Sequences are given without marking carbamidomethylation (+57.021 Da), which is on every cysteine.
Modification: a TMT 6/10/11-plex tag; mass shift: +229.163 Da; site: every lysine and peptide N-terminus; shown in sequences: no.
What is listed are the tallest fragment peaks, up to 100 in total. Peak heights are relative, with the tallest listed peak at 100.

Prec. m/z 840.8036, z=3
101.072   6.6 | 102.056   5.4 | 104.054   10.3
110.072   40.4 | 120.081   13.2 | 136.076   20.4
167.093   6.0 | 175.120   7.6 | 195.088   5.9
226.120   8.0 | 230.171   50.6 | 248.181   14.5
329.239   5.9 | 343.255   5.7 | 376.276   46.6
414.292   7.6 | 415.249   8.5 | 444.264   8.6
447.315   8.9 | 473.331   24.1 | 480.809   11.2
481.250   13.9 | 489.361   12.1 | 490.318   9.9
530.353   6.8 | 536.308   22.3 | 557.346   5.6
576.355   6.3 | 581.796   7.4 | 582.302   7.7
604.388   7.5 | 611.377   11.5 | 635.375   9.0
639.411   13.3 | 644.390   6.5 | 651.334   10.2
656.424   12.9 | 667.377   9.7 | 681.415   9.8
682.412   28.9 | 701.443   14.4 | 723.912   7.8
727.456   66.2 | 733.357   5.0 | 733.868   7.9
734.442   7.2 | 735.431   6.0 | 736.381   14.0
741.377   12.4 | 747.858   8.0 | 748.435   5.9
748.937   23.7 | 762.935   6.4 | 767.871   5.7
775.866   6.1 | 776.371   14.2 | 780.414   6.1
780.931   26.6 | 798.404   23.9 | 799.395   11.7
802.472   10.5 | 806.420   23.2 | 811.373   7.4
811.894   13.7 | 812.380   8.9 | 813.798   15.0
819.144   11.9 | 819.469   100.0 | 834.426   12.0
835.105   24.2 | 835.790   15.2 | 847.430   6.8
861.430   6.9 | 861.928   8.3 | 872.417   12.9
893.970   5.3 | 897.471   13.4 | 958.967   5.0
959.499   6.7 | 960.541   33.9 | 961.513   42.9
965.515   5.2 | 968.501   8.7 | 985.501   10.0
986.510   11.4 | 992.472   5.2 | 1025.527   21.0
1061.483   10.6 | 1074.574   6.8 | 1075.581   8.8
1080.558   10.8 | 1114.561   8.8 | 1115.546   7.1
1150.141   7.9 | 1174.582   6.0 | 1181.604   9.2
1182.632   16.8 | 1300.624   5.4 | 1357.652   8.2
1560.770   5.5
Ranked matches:
#1 MQ[+0.9840]LKPM[+15.9949]EINPEMLNK, probability 35%
#2 M[+15.9949]Q[+0.9840]LKPMEINPEMLNK, probability 10%
#3 something unlisted, probability 55%
The peaks do not settle the modification site.
Neutral mass: 2519.389 Da
Assignments (best match): prec-CH4SO+++ = 819.469, whole tag = 230.171, y1 = 376.276, y6 = 960.541, b9++ = 780.931, b4++ = 480.809, imm M = 104.054, y2 = 490.318, b7++ = 667.377, y7 M+1 = 1075.581, b8++ = 723.912, y4 = 734.442, y7 = 1074.574, b12++ = 959.499, y11 = 1560.770, imm E = 102.056, b11++ = 893.970

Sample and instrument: Sample source (organism): Rattus norvegicus. The digest was prepared with trypsin. Peptides were fragmented with HCD and the spectra were recorded on Q Exactive HF.